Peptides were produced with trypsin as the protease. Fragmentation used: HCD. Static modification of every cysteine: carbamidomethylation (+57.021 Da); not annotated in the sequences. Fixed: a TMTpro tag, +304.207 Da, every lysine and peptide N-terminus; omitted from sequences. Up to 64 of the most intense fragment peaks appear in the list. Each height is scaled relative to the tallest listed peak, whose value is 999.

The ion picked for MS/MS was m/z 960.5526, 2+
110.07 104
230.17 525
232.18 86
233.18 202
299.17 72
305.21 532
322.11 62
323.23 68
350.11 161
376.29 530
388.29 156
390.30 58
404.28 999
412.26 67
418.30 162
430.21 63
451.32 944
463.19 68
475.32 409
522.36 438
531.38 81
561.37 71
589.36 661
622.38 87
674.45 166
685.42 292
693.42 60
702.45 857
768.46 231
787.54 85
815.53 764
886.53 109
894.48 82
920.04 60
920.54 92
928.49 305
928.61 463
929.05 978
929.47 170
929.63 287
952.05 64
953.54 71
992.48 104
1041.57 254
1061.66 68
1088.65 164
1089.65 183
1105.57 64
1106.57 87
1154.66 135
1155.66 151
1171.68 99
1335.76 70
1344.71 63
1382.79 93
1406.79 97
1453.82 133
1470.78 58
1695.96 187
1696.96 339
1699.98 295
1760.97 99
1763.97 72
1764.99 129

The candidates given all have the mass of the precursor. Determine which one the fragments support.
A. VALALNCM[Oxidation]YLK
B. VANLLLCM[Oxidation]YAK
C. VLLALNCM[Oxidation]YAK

Selected: B, VANLLLCM[Oxidation]YAK. Ion types: b and y; matched: 3 for A, 12 for B and 7 for C.

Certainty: 0.99
Ion assignments: 404.28 (b1) | 451.32 (y1) | 702.45 (b4) | 815.53 (b5) | 589.36 (b3) | 305.21 (intact tag) | 376.29 (a1) | 928.61 (b6) | 522.36 (y2) | 475.32 (b2) | 928.49 (y5-CH4SO) | 685.42 (y3) | 1041.57 (y6-CH4SO) | 768.46 (y4-CH4SO) | 1089.65 (b7 isotope) | 674.45 (a4) | 1088.65 (b7) | 1155.66 (y7-CH4SO isotope) | 1154.66 (y7-CH4SO) | 992.48 (y5) | 1171.68 (b8-CH4SO) | 1106.57 (y6 isotope) | 787.54 (a5) | 299.17 (internal ANL) | 561.37 (a3) | 412.26 (internal ANLL) | 1105.57 (y6)